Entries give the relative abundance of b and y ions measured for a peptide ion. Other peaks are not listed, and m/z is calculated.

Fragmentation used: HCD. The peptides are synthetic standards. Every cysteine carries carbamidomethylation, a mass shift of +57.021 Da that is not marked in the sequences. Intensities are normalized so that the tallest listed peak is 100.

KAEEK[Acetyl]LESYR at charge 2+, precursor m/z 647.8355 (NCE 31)
[
(175.119 11%) [y(1)]
(200.139 10%) [b(2)]
(329.182 10%) [b(3)]
(338.182 6%) [y(2)]
(425.214 21%) [y(3)]
(458.225 4%) [b(4)]
(554.257 24%) [y(4)]
(628.330 8%) [b(5)]
(667.341 32%) [y(5)]
(741.414 5%) [b(6)]
(837.446 34%) [y(6)]
(870.457 8%) [b(7)]
(957.489 4%) [b(8)]
(966.489 40%) [y(7)]
(1095.532 77%) [y(8)]
(1166.569 100%) [y(9)]
]

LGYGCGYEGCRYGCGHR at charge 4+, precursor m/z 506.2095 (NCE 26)
[
(171.113 10%) [b(2)]
(175.119 6%) [y(1)]
(265.119 2%) [y(4)++]
(312.178 1%) [y(2)]
(334.176 2%) [b(3)]
(369.199 2%) [y(3)]
(374.828 8%) [y(9)+++]
(375.161 4%) [y(6)++]
(391.198 2%) [b(4)]
(417.842 4%) [y(10)+++]
(453.212 3%) [y(7)++]
(472.196 3%) [y(11)+++]
(491.203 5%) [y(12)+++]
(529.230 1%) [y(4)]
(533.227 9%) [y(8)++]
(544.547 13%) [y(13)+++]
(551.228 4%) [b(5)]
(561.738 100%) [y(9)++]
(563.554 10%) [y(14)+++]
(608.250 12%) [b(6)]
(617.908 20%) [y(15)+++]
(626.259 86%) [y(10)++]
(636.916 13%) [y(16)+++]
(637.258 6%) [b(11)++]
(707.791 18%) [y(11)++]
(736.301 52%) [y(12)++]
(749.315 2%) [y(6)]
(771.313 5%) [b(7)]
(816.317 11%) [y(13)++]
(844.827 40%) [y(14)++]
]

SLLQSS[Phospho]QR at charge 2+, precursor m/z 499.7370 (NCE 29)
[
(175.119 100%) [y(1)]
(201.123 89%) [b(2)]
(303.178 14%) [y(2)]
(314.207 15%) [b(3)]
(343.137 4%) [y(5)++]
(399.679 19%) [y(6)++]
(442.266 6%) [b(4)]
(470.176 8%) [y(3)]
(557.208 29%) [y(4)]
(685.266 15%) [y(5)]
(798.351 52%) [y(6)]
]

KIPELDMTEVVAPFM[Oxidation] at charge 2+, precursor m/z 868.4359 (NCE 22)
[
(166.053 5%) [y(1)]
(242.186 2%) [b(2)]
(313.122 3%) [y(2)]
(410.174 100%) [y(3)]
(481.212 28%) [y(4)]
(580.280 3%) [y(5)]
(663.852 2%) [b(12)++]
(679.348 1%) [y(6)]
(712.379 2%) [b(13)++]
(785.913 1%) [b(14)++]
(1057.523 2%) [b(9)]
(1156.592 4%) [b(10)]
(1255.660 14%) [b(11)]
(1326.697 41%) [b(12)]
(1494.685 2%) [y(13)]
]

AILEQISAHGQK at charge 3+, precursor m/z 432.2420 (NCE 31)
[
(147.113 14%) [y(1)]
(185.128 47%) [b(2)]
(235.130 2%) [y(4)++]
(270.648 2%) [y(5)++]
(275.171 3%) [y(2)]
(298.213 4%) [b(3)]
(314.164 7%) [y(6)++]
(332.193 34%) [y(3)]
(370.706 8%) [y(7)++]
(434.735 11%) [y(8)++]
(469.252 34%) [y(4)]
(499.257 14%) [y(9)++]
(540.289 22%) [y(5)]
(555.314 2%) [b(5)]
(555.799 22%) [y(10)++]
(627.321 100%) [y(6)]
(740.405 59%) [y(7)]
(868.464 28%) [y(8)]
(997.506 13%) [y(9)]
]

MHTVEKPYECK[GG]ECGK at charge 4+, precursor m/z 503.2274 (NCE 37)
[
(147.113 10%) [y(1)]
(204.134 26%) [y(2)]
(269.107 100%) [b(2)]
(364.165 42%) [y(3)]
(370.154 22%) [b(3)]
(469.223 5%) [b(4)]
(493.208 31%) [y(4)]
(493.742 2%) [b(8)++]
(558.263 2%) [b(9)++]
(581.268 7%) [y(13)+++]
(598.265 11%) [b(5)]
(626.954 2%) [y(14)+++]
(638.278 8%) [b(10)++]
(642.771 8%) [y(9)++]
(706.818 2%) [y(10)++]
(726.360 2%) [b(6)]
(735.345 5%) [y(5)]
(771.340 1%) [y(11)++]
(895.376 5%) [y(6)]
(1024.419 9%) [y(7)]
(1187.482 3%) [y(8)]
(1284.535 6%) [y(9)]
]

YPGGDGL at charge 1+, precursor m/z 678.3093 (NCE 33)
[
(132.102 3%) [y(1)]
(189.123 6%) [y(2)]
(261.123 16%) [b(2)]
(318.145 8%) [b(3)]
(375.166 8%) [b(4)]
(418.193 9%) [y(5)]
(490.193 16%) [b(5)]
(515.246 100%) [y(6)]
(547.215 4%) [b(6)]
]

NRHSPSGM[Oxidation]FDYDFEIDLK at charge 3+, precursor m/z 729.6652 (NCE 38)
[
(147.113 97%) [y(1)]
(248.125 5%) [b(4)++]
(260.197 100%) [y(2)]
(271.151 47%) [b(2)]
(368.678 81%) [b(7)++]
(375.224 49%) [y(3)]
(408.210 36%) [b(3)]
(442.196 49%) [b(8)++]
(488.308 30%) [y(4)]
(495.242 92%) [b(4)]
(573.243 26%) [b(10)++]
(617.350 18%) [y(5)]
(679.327 15%) [b(6)]
(712.288 24%) [b(12)++]
(736.349 68%) [b(7)]
(764.419 32%) [y(6)]
(879.446 20%) [y(7)]
(883.384 19%) [b(8)]
(1042.509 20%) [y(8)]
(1157.536 19%) [y(9)]
(1304.604 5%) [y(10)]
]

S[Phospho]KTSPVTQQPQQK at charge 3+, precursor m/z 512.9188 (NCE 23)
[
(147.113 7%) [y(1)]
(250.645 13%) [y(4)++]
(275.171 5%) [y(2)]
(291.120 17%) [b(5)++]
(314.674 2%) [y(5)++]
(340.654 8%) [b(6)++]
(378.704 10%) [y(6)++]
(391.178 24%) [b(7)++]
(429.227 26%) [y(7)++]
(455.208 8%) [b(8)++]
(484.180 13%) [b(4)]
(500.283 100%) [y(4)]
(519.237 16%) [b(9)++]
(527.288 3%) [y(9)++]
(581.233 7%) [b(5)]
(628.341 25%) [y(5)]
(631.792 2%) [b(11)++]
(680.302 28%) [b(6)]
(695.822 4%) [b(12)++]
(756.400 27%) [y(6)]
(781.349 7%) [b(7)]
(857.448 35%) [y(7)]
(909.408 5%) [b(8)]
(1037.466 6%) [b(9)]
]

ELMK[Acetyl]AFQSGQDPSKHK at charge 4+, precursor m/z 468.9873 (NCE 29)
[
(147.113 37%) [y(1)]
(243.134 13%) [b(2)]
(284.172 25%) [y(2)]
(298.679 22%) [y(5)++]
(448.733 32%) [y(8)++]
(492.249 100%) [y(9)++]
(499.299 6%) [y(4)]
(544.280 19%) [b(4)]
(556.278 24%) [y(10)++]
(596.352 86%) [y(5)]
(615.317 25%) [b(5)]
(629.812 11%) [y(11)++]
(665.331 6%) [y(12)++]
(711.378 23%) [y(6)]
(750.384 6%) [y(13)++]
(896.458 5%) [y(8)]
(983.490 6%) [y(9)]
]